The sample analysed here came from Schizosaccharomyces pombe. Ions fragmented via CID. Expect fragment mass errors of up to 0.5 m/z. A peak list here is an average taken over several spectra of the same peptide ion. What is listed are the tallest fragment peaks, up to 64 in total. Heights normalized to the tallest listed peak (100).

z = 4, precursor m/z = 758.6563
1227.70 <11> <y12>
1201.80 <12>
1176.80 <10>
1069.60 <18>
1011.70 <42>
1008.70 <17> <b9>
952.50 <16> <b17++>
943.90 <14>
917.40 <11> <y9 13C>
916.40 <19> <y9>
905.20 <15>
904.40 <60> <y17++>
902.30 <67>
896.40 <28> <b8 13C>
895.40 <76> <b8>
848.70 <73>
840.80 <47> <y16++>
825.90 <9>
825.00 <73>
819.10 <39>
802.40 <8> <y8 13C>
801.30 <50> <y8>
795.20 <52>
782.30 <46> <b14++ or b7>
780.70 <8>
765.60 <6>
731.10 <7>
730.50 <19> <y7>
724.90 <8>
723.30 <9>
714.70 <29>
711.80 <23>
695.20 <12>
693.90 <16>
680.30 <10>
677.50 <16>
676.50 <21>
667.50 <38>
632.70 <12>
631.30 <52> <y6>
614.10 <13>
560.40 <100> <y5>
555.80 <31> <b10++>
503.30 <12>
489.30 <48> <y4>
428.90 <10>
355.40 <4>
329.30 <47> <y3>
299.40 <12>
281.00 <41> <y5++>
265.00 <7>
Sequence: HAFEIIALLTDQNPLQVLVDAVAAC[Carbamidomethyl]GPR, 0.99
Modifications: carbamidomethylation on C25 | Elemental formula: C135H219N37O40S | Intensity explained: 51% | Cleavages seen: 14 of 27